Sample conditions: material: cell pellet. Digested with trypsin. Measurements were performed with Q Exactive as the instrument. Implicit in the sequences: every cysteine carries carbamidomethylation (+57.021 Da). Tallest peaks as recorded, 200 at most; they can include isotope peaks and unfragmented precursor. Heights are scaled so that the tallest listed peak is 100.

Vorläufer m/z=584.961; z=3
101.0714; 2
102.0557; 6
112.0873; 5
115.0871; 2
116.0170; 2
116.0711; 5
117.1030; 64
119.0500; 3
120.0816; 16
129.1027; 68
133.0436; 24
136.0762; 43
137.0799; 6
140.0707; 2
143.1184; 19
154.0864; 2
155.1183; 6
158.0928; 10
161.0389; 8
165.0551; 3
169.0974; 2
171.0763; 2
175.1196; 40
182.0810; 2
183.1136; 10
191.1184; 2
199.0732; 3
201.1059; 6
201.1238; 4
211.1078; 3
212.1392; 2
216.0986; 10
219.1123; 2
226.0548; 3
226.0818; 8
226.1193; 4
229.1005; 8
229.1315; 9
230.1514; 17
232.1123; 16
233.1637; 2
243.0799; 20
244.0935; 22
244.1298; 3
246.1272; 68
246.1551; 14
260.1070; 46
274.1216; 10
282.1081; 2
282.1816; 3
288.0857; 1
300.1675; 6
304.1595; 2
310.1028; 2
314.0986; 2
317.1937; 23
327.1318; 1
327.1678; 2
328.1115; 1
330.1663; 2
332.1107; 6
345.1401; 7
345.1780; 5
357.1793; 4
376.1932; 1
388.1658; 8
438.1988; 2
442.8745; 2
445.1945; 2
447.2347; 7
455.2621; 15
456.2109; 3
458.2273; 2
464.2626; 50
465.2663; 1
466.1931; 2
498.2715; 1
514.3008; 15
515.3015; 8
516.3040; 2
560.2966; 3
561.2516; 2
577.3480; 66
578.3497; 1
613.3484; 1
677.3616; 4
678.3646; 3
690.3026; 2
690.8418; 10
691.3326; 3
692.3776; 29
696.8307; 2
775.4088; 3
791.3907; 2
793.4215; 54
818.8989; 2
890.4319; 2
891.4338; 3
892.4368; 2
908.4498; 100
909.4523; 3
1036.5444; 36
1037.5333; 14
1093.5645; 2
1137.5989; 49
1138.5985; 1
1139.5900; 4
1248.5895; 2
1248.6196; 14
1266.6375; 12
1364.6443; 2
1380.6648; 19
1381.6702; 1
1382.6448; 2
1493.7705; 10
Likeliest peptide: VCINETKDTDIFAAR
Posterior probability: 0.99
PTMs: only the fixed ones
Chemical formula: C74H121N21O26S
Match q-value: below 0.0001
Protein match: Electron transport complex, RnfABCDGE type, G subunit (rnfG, A0A0B7GRV7)
Location: 283-297
Precursor neutral mass: 1751.861 Da
Fragment ions: 102.06 (imm E); 112.09 (imm R-NH3); 120.08 (imm F); 133.04 (imm C(cam)); 158.09 (y1-NH3); 175.12 (y1); 191.12 (internal FA-CO); 212.14 (internal TK-H2O); 216.10 (internal NE-CO); 219.11 (internal FA); 226.08 (internal NE-H2O); 229.13 (y2-NH3); 230.15 (internal TK); 232.11 (a2); 244.09 (internal NE); 244.13 (internal KD); 246.13 (internal CI-CO); 246.16 (y2); 260.11 (b2); 274.12 (internal CI); 300.17 (y3-NH3); 314.10 (internal DTD-H2O); 317.19 (y3); 327.13 (internal NET-H2O); 327.17 (internal TKD-H2O); 330.17 (internal TDI); 332.11 (internal DTD); 345.14 (internal NET); 345.18 (internal TKD); 357.18 (internal INE); 388.17 (internal CIN); 445.19 (internal DTDI); 447.23 (y4-NH3); 458.23 (internal INET); 464.26 (y4); 465.27 (y4 iso1); 560.30 (y10-H2O 2+); 577.35 (y5); 578.35 (y5 iso1); 690.84 (y12 2+); 692.38 (y6); 775.41 (y7-H2O); 793.42 (y7); 890.43 (y8-H2O); 908.45 (y8); 909.45 (y8 iso1); 1036.54 (y9); 1137.60 (y10); 1138.60 (y10 iso1); 1248.62 (y11-H2O); 1266.64 (y11); 1493.77 (y13)